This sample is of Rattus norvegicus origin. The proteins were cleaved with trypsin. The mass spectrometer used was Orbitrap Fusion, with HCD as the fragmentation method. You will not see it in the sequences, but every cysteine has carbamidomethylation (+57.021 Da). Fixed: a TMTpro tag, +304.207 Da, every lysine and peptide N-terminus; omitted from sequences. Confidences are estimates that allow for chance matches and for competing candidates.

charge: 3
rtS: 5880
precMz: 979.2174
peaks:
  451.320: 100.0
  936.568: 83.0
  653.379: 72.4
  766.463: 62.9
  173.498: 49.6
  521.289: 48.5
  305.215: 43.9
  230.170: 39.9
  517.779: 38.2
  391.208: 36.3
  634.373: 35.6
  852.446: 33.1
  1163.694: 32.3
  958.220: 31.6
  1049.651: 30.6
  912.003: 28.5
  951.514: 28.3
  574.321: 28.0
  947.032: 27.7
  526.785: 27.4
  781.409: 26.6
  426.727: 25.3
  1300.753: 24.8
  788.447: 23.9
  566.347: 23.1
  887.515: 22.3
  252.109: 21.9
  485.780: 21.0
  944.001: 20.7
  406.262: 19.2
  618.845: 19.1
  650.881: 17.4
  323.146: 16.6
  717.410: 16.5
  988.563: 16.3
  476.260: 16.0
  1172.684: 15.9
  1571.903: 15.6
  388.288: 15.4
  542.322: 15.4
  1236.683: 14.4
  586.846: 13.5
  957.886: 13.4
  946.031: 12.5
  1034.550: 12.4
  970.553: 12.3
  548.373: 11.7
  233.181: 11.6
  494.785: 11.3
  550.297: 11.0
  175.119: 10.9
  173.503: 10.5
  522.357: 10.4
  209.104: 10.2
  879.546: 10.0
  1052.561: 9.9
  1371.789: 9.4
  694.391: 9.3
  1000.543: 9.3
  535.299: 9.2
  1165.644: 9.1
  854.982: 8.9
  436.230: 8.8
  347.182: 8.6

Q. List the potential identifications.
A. TDLM(+15.99)AVTLAQSLAHNIGIISDK (99%)

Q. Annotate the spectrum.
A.
| m/z | ion |
|---|---|
| 209.104 | int AH |
| 252.109 | int HN |
| 305.215 | intact tag |
| 323.146 | int AHN |
| 406.262 | b_1+ |
| 436.230 | int LAHN |
| 451.320 | y_1+ |
| 521.289 | b_2+ |
| 566.347 | y_2+ |
| 634.373 | b_3+ |
| 650.881 | y_9++ |
| 653.379 | y_3+ |
| 717.410 | b_4-CH4SO+ |
| 766.463 | y_4+ |
| 781.409 | b_4+ |
| 788.447 | b_5-CH4SO+ |
| 852.446 | b_5+ |
| 879.546 | y_5+ |
| 887.515 | b_6-CH4SO+ |
| 936.568 | y_6+ |
| 944.001 | b_15++ |
| 951.514 | b_6+ |
| 957.886 | parent-CH4SO+++ |
| 958.220 | parent-CH4SO+++ 13C |
| 988.563 | b_7-CH4SO+ |
| 1000.543 | b_16++ |
| 1034.550 | b_7-H2O+ |
| 1049.651 | y_7+ |
| 1052.561 | b_7+ |
| 1163.694 | y_8+ |
| 1165.644 | b_8+ |
| 1172.684 | b_9-CH4SO+ |
| 1236.683 | b_9+ |
| 1300.753 | y_9+ |
| 1371.789 | y_10+ |
| 1571.903 | y_12+ |

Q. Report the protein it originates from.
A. ADAM metallopeptidase domain 22 (Adam22, A0A8I5Y6E8), residues 360 to 381 (shared; other genes: 2).

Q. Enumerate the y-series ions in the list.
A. y1, y2, y3, y4, y5, y6, y7, y8, y9, y10 and y12.

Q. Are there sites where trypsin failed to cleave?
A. No.